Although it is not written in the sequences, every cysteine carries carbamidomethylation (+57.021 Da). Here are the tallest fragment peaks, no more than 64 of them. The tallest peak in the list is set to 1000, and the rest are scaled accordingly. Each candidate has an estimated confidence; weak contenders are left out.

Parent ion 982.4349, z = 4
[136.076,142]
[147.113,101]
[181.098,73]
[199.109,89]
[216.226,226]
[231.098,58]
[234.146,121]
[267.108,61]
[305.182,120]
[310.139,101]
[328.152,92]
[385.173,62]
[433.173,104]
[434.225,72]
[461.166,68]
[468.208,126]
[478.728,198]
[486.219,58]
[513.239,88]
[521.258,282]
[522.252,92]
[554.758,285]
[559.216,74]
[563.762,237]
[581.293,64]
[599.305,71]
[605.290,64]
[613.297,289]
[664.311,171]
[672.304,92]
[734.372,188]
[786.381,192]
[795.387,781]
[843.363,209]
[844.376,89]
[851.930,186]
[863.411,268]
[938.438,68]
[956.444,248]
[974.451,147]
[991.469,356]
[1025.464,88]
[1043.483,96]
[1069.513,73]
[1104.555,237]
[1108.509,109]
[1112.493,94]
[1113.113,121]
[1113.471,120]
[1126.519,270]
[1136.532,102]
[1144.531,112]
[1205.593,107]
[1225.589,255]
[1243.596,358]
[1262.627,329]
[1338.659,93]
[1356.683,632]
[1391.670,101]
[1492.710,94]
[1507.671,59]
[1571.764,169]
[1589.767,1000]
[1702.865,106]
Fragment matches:
| m/z | ion |
|---|---|
| 136.076 | Imm-Y |
| 1112.493 | y28^3 |
| 461.166 | b4-H2O |
| 1507.671 | y12 |
| 231.098 | a2 |
Possible sequences:
#1 EEGYILDDSHCVVSDSEAYHLGQEETDWFDKPR, 60%
#2 something else, 40%
Probable second peptide in the scan: EHEYLGNLSTVLPTEGTLQENVSEASK (3+, m/z 982.49): y1 147.113, y2 234.146, b2 267.108, y3 305.182, y4 434.225, y5 521.258, b4 559.216, y7 734.372, b7 843.363, y8 863.411, b8 956.444, y9 991.469, b9 1043.483, y10 1104.555, b10 1144.531, y11 1205.593, b11 1243.596, y12 1262.627, b12 1356.683, y13 1391.670, y14 1492.710, y15 1589.767

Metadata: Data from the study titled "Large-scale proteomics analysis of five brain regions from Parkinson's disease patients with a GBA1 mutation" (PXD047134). The sample originates from Homo sapiens. Experimental condition: material: brain tissue; clinical group: idiopathic Parkinson's disease. Proteolysis: trypsin. Acquisition: HCD on Q Exactive HF.